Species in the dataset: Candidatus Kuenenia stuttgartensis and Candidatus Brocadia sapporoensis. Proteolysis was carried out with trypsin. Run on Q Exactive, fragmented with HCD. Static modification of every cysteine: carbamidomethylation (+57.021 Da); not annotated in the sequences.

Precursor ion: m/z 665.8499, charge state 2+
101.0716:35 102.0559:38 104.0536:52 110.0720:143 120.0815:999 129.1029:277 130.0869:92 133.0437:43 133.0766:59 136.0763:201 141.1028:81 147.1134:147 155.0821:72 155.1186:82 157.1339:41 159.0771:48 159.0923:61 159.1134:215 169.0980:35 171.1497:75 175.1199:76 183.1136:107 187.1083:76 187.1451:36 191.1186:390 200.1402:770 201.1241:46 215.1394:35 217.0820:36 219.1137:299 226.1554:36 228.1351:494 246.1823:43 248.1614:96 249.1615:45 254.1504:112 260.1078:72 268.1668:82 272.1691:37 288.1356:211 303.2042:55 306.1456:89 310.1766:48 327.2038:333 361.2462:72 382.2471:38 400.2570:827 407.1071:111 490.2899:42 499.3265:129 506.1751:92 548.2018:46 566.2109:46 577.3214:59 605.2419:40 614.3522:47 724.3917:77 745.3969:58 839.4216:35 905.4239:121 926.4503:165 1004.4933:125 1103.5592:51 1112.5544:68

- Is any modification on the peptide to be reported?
  Nope.

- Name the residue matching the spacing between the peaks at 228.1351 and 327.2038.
  Between the peaks lies a gap of 99.0687, matching valine (V), for which the residue mass is 99.0684.

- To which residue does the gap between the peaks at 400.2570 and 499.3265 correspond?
  The observed gap, 99.0695, agrees with the residue mass of valine (V), 99.0684.

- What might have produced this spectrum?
  NLVVCMDVPGVK (almost certain)

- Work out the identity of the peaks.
  400.2570 = y4 | 200.1402 = a2 | 228.1351 = b2 | 327.2038 = b3 | 129.1029 = y1-H2O | 147.1134 = y1 | 499.3265 = y5 | 1004.4933 = y9 | 905.4239 = y8 | 254.1504 = internal VPG | 407.1071 = internal CMD | 506.1751 = internal VCMD | 130.0869 = y1-NH3 | 745.3969 = y7 | 303.2042 = y3 | 104.0536 = immonium M | 1103.5592 = y10 | 310.1766 = b3-NH3 | 614.3522 = y6 | 133.0437 = immonium C(cam) | 246.1823 = y2 | 382.2471 = y4-H2O
Likely interfering peptide: FASVSDFSEITK/2 at m/z 665.83, with 219.1137 = b2 | 248.1614 = y2 | 306.1456 = b3 | 361.2462 = y3 | 490.2899 = y4 | 577.3214 = y5 | 724.3917 = y6 | 839.4216 = y7 | 926.4503 = y8 | 1112.5544 = y10